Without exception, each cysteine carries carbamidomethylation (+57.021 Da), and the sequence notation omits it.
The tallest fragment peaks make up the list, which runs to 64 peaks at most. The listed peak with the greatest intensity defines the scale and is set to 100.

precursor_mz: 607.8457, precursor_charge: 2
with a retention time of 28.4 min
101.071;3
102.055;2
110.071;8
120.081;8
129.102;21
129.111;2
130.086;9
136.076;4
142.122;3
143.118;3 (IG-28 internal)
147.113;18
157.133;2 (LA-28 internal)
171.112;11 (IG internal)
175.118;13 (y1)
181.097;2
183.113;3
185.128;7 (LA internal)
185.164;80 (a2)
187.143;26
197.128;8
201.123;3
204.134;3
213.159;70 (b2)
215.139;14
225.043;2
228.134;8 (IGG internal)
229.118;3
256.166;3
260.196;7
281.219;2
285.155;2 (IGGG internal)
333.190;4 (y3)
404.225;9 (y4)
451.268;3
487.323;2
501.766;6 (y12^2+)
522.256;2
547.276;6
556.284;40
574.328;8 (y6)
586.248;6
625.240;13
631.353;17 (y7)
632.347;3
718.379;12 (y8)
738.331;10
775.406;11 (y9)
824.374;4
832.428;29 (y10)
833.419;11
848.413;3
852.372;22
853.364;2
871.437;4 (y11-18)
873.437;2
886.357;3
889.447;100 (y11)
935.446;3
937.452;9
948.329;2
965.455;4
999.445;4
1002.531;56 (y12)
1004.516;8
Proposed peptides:
1. LVIGGGSGGLASAR | 99%
Modified residues: none
Monoisotopic mass: 1213.6779 Da
Precursor mass error: -0.9 ppm
Backbone bonds with an ion: 10 of 13
Protein match: Glutathione reductase, mitochondrial (GSR, P00390)
Organism: Homo sapiens

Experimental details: Source organism: Homo sapiens. Sample details: run type: fraction series; strain: MHCC97H; material: cells; health: hepatocellular carcinoma; method: Q Exactive, data-dependent LC-MS/MS. Acquired with HCD fragmentation.